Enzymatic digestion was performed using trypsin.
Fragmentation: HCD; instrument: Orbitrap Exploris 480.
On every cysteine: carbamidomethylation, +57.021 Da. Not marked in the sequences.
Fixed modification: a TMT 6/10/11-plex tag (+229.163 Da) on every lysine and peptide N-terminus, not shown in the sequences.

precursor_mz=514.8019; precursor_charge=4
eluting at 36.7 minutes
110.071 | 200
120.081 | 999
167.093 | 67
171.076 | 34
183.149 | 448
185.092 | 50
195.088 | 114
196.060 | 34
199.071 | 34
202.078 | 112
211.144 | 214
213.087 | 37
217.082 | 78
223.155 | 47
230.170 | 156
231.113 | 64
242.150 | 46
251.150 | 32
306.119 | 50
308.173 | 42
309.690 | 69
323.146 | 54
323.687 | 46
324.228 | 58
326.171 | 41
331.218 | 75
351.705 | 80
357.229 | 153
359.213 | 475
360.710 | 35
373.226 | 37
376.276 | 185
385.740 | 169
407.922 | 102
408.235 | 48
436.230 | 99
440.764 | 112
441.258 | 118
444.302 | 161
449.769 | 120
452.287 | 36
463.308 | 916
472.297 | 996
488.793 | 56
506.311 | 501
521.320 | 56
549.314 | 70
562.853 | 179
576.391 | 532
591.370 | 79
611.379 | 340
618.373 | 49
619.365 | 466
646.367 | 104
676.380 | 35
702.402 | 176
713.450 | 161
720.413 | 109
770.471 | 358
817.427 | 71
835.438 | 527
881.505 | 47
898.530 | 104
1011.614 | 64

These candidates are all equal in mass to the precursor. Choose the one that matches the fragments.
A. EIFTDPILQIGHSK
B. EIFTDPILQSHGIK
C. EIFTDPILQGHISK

Option C.

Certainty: 0.99
Annotation: y1 at 376.276; y2 at 463.308; y3 at 576.391; y4 at 713.450; y4^2 at 357.229; y5 at 770.471; y5^2 at 385.740; y6 at 898.530; y6^2 at 449.769; y7 at 1011.614; y7^2 at 506.311; y8^2 at 562.853; y9^2 at 611.379; y9^3 at 407.922; b1 at 359.213; b2 at 472.297; b3 at 619.365; b4 at 720.413; b5 at 835.438; y2-18^2 at 223.155; y6-17 at 881.505; y6-18^2 at 440.764; y6-17^2 at 441.258; b4-18 at 702.402; b5-18 at 817.427; a1 at 331.218; a2 at 444.302; a3 at 591.370; int(GH-28) at 167.093; int(PI-28) at 183.149; int(DP-28) at 185.092; int(GH) at 195.088; int(TD-18) at 199.071; int(PI) at 211.144; int(DP) at 213.087; int(TD) at 217.082; int(LQ) at 242.150; int(HI) at 251.150; int(GHI) at 308.173; int(QGH) at 323.146; int(PIL) at 324.228; int(DPI) at 326.171; int(LQGH) at 436.230; int(PILQ) at 452.287; int(PILQGH) at 646.367; Imm-H at 110.071; Imm-F at 120.081; intact tag at 230.170